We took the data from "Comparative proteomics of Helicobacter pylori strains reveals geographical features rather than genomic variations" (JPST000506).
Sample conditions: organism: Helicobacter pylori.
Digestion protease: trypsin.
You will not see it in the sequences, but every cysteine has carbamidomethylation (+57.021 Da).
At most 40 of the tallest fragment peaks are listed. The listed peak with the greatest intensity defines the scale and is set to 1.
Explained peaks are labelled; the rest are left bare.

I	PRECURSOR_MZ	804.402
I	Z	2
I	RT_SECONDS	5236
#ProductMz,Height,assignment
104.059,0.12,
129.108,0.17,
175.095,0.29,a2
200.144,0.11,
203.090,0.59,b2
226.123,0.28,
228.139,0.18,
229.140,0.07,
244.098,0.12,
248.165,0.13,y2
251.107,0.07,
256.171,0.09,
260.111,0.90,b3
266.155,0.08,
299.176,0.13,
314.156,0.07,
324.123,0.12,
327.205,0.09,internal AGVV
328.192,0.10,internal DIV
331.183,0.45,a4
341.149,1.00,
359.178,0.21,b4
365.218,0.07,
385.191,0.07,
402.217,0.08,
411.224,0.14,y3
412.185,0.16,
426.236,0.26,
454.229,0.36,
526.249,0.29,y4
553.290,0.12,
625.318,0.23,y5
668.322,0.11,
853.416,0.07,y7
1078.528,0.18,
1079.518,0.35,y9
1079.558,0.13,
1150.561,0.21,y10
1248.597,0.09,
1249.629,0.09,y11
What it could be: {"MAGVVAPQ[Deamidated]DIVDYTK": "95%"}
PTMs: deamidation on Q8; Chemical formula: C71H114N16O24S; Intensity explained: 49%; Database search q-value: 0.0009; Observed mass: 1606.789 Da